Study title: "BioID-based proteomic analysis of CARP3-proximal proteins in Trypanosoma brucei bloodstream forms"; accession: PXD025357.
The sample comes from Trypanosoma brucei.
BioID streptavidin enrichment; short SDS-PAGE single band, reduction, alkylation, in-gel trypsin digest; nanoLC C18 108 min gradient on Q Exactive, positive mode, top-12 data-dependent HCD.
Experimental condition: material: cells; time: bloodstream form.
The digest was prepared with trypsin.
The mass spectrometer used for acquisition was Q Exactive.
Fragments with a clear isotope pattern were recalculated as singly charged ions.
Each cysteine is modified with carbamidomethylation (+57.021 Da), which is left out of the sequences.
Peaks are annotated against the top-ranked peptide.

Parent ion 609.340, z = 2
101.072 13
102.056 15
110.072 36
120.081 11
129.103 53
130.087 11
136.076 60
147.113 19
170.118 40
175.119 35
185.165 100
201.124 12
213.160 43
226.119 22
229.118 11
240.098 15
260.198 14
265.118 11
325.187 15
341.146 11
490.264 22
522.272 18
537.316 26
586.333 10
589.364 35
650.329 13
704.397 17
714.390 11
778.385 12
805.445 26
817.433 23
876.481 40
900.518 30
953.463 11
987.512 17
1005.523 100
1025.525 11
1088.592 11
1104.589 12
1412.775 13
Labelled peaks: 102.056: immonium E | 175.119: y1 | 185.165: a2 | 201.124: int. SL | 213.160: b2 | 229.118: int. VE | 589.364: y5 | 704.397: y6 | 805.445: y7 | 876.481: y8 | 987.512: y9-H2O | 1005.523: y9 | 1104.589: y10
First choice: IVEATDSLTLR, 0.99
Chemical formula: C52H92N14O19
Calculated mass: 1216.6663 Da
Bond coverage: 7 of 10
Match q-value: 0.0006
Protein's organism: Trypanosoma brucei
Neutral mass: 1216.665 Da
Residues whose order the peaks leave open: S7-L10